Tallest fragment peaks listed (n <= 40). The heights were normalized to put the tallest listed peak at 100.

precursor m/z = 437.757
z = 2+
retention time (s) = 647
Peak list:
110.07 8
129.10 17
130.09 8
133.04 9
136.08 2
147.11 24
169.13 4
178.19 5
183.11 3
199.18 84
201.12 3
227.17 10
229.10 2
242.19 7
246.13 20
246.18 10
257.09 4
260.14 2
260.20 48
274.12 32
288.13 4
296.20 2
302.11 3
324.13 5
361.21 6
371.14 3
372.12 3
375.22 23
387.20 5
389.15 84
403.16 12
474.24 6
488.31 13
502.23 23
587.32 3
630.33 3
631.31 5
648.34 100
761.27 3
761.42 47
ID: IIC[Carbamidomethyl]LDLK, probability 99%
Molecular formula: C39H71N9O11S; Theoretical neutral mass: 873.4994 Da; Matched intensity: 86%; Bonds covered: 6 of 6; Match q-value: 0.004; Observed mass: 873.499 Da; Stretches of unproven order: none
Assigned peaks: {"129.10": "y1-H2O", "130.09": "y1-NH3", "133.04": "imm C(cam)", "147.11": "y1", "199.18": "a2", "227.17": "b2", "242.19": "y2-H2O", "246.13": "IC[Carbamidomethyl]-CO internal", "260.20": "y2", "274.12": "IC[Carbamidomethyl] internal", "375.22": "y3", "387.20": "b3", "389.15": "C[Carbamidomethyl]LD internal", "488.31": "y4", "502.23": "IC[Carbamidomethyl]LD internal", "630.33": "y5-H2O", "631.31": "y5-NH3", "648.34": "y5", "761.42": "y6"}

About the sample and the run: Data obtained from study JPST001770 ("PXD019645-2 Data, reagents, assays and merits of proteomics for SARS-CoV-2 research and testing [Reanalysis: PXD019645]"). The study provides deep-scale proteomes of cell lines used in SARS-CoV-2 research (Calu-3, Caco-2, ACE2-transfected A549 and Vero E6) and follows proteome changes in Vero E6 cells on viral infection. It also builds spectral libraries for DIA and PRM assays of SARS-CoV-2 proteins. Proteins were digested with trypsin. Data acquired on Orbitrap Fusion Lumos.